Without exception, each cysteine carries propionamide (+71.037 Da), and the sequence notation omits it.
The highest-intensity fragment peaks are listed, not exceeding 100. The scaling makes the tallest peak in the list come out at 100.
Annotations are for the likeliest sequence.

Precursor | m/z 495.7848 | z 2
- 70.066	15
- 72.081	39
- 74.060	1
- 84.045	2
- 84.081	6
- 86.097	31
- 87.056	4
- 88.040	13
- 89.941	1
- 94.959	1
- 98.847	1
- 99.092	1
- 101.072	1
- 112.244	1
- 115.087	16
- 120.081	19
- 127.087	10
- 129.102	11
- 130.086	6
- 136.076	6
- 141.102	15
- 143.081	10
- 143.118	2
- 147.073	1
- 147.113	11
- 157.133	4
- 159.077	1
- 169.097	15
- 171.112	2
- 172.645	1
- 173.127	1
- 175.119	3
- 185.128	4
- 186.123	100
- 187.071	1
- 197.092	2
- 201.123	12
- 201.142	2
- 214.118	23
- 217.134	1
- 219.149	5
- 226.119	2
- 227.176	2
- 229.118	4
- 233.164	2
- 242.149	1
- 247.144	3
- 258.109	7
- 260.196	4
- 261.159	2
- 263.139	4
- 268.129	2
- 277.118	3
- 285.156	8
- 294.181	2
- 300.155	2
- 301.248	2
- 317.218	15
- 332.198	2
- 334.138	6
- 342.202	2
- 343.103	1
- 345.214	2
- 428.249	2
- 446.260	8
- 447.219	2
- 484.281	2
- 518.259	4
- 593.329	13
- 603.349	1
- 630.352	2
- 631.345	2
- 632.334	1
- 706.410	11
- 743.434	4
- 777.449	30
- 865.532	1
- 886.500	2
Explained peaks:
mz,ion
147.113,y1 +K
260.196,y2 +L
317.218,y3 +G
446.260,y4 +E
593.329,y5 +F
706.410,y6 +L
777.449,y7 +A
214.118,b2 +NV
285.156,b3 +A
129.102,y1-H2O
130.086,y1-NH3
428.249,y4-H2O
197.092,b2-NH3
268.129,b3-NH3
87.056,a1
186.123,a2
143.118,int. VA-CO
157.133,int. AL-CO
159.077,int. EG-CO
171.112,int. VA
185.128,int. AL
187.071,int. EG
233.164,int. LF-CO
261.159,int. LF
277.118,int. FE
300.155,int. EGL
332.198,int. ALF
334.138,int. FEG
72.081,immonium V
84.045,immonium E-H2O
84.081,immonium K-NH3
86.097,immonium L/I
120.081,immonium F
Possible identities:
1. NVALFEGLK | 0.99
Theoretical neutral mass: 989.5546 Da | Precursor mass error: +0.5 ppm | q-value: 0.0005

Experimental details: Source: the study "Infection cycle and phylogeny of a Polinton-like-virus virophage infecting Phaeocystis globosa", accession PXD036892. The sample: method: Q Exactive HF. Digest: trypsin. Tandem mass spectra were obtained by HCD.